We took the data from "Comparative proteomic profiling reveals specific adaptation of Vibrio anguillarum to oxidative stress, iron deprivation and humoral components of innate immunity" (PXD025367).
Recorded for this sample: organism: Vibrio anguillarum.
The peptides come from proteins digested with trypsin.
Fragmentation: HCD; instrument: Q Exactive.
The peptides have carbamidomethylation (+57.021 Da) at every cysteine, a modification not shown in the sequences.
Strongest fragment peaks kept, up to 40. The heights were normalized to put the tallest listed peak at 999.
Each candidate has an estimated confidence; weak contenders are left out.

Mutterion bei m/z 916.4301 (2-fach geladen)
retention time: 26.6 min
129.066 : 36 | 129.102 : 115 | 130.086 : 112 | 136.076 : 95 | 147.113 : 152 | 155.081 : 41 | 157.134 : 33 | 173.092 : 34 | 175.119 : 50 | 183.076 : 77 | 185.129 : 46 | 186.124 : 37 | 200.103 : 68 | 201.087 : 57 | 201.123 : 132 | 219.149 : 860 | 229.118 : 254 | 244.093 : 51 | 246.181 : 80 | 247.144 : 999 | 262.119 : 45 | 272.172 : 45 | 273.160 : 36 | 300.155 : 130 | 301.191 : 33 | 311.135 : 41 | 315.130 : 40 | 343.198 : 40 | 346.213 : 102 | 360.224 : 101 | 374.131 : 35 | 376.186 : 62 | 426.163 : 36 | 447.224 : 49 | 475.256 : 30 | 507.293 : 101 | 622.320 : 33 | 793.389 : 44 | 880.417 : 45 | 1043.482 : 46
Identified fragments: 147.11: y_1 +K, 246.18: y_2 +V, 360.22: y_3 +N, 507.29: y_4 +F, 622.32: y_5 +D, 793.39: y_7 +GN, 880.42: y_8 +S, 1043.48: y_9 +Y, 247.14: b_2 +VF, 346.21: b_3 +V, 475.26: b_4 +E, 129.10: y_1-H2O, 130.09: y_1-NH3, 343.20: y_3-NH3, 219.15: a_2, 173.09: internal EA-CO, 183.08: internal EA-H2O, 200.10: internal AQ, 201.09: internal EA, 201.12: internal VE-CO, 229.12: internal VE, 244.09: internal QD, 262.12: internal FN, 300.16: internal VEA, 315.13: internal AQD, 374.13: internal SGND, 376.19: internal FVE, 447.22: internal FVEA, 136.08: Imm-Y
Likeliest peptide: VFVEAQDYSGNDFNVK
Confidence in the match: 0.99
PTMs: none | Mass error: +1.7 ppm | Share of listed intensity explained: 90% | Bond coverage: 11 of 15 | Observed mass: 1830.846 Da | Order taken from the database: V1-F2, A5-D7, G10-N11